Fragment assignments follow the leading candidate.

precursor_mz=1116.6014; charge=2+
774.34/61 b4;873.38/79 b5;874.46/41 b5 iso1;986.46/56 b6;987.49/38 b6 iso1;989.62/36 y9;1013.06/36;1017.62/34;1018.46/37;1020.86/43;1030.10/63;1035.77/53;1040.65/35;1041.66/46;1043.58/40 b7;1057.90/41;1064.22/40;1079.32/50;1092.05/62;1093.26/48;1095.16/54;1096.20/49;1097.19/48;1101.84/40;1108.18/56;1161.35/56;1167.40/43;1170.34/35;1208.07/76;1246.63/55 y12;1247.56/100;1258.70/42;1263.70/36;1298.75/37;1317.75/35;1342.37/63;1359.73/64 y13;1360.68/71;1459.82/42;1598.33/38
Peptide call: [TMT6plex]-SC[Nethylmaleimide]TQVIGSLVSLSMLSPR (probable, 90%)
Modified residues: a TMT 6/10/11-plex tag on the N-terminus and N-ethylmaleimide on C2
Chemical formula: C93[13C]4H167N24[15N]O30S2
Precursor mass error: +1.2 ppm
Protein match: Mitochondrial potassium channel ATP-binding subunit (Abcb8, Q9CXJ4)
Residues: 258-275
Species: Mus musculus
Precursor neutral mass: 2231.188 Da
Residues whose order the peaks leave open: S1-Q4, S8-L9, V10-R18

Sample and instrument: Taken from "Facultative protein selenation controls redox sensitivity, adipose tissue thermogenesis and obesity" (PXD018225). The sample comes from Mus musculus. Tissue homogenized with TCEP and iodoacetamide or NEM alkylation, LysC/trypsin digestion, C18 SPE; nanoLC C18 180 min gradient, data-dependent MS/MS on Orbitrap (Fusion/Velos), some experiments with TMT SPS-MS3 quantitation. The proteins underwent trypsin digestion. How were the spectra acquired? On LTQ Orbitrap Velos, using CID. The fragment scans are low resolution (about ±0.5 m/z).